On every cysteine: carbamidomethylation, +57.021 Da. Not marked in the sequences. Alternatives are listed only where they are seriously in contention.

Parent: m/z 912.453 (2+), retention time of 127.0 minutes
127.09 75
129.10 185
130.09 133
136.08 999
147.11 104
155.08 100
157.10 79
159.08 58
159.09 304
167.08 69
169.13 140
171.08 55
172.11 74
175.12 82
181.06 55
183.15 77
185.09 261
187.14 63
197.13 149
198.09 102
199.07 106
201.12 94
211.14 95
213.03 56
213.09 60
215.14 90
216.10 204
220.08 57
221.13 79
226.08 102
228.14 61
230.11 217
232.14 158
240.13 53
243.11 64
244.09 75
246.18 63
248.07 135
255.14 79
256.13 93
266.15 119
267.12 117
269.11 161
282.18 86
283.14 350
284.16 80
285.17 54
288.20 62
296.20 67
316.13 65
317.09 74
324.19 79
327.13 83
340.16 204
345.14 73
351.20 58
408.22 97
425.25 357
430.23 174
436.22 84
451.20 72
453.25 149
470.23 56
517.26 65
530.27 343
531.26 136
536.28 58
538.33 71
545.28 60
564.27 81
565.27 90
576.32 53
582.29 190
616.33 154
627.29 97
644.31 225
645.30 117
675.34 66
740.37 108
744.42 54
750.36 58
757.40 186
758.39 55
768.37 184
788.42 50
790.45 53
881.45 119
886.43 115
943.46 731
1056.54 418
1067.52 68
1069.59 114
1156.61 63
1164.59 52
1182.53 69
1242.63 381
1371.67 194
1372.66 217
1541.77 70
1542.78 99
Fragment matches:
* 127.09 = a2
* 155.08 = b2
* 157.10 = int. PS-CO
* 159.09 = immonium W
* 167.08 = int. PS-H2O
* 175.12 = y1
* 185.09 = int. PS
* 228.14 = int. IN
* 232.14 = y2
* 243.11 = int. GQG
* 255.14 = a3
* 283.14 = b3
* 316.13 = int. EW
* 340.16 = b4
* 425.25 = a5
* 436.22 = b5-NH3
* 453.25 = b5
* 530.27 = y5
* 564.27 = b6-H2O
* 565.27 = b6-NH3
* 582.29 = b6
* 627.29 = y6-NH3
* 644.31 = y6
* 740.37 = y7-NH3
* 750.36 = b7-H2O
* 757.40 = y7
* 768.37 = b7
* 881.45 = b8
* 886.43 = y8
* 943.46 = y9
* 1056.54 = y10
* 1067.52 = b10
* 1242.63 = y11
* 1371.67 = y12
* 1372.66 = y12 iso1
* 1541.77 = y14
* 1542.78 = y14 iso1
Candidate peptides:
* PGQGLEWIGEINPSNGR, secure
Chemical formula: C79H122N24O26 | Calculated mass: 1822.8962 Da

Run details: The protease used was trypsin. The instrument in this experiment was Q Exactive HF; ions were fragmented by HCD.